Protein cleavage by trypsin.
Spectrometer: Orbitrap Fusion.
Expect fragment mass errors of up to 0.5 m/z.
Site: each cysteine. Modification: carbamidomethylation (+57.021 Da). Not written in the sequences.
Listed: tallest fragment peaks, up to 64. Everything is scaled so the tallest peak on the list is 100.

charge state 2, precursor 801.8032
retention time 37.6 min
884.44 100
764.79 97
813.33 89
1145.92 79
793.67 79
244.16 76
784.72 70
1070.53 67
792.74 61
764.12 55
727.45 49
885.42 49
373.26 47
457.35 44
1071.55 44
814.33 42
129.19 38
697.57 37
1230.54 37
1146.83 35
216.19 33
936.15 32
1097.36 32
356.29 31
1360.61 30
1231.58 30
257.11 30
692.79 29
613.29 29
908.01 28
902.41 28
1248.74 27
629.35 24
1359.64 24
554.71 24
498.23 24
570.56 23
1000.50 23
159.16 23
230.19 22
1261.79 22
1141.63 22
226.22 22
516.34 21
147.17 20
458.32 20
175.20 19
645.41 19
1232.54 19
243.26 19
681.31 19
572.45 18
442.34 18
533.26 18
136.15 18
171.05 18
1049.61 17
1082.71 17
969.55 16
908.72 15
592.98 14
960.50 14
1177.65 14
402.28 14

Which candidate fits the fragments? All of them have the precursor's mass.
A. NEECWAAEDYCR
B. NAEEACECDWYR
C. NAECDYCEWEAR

Result: A, NEECWAAEDYCR.

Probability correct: 0.99
Ion assignments:
m/z 884.44: y7
m/z 813.33: y6
m/z 793.67: prec-NH3²⁺
m/z 244.16: b2
m/z 1070.53: y8
m/z 792.74: prec-H2O²⁺
m/z 885.42: y7+i
m/z 373.26: b3
m/z 1071.55: y8+i
m/z 814.33: y6+i
m/z 1230.54: y9
m/z 216.19: a2
m/z 1231.58: y9+i
m/z 613.29: y4
m/z 1359.64: y10
m/z 498.23: y3
m/z 159.16: imm W
m/z 226.22: b2-H2O
m/z 516.34: b4-NH3
m/z 175.20: y1
m/z 533.26: b4
m/z 136.15: imm Y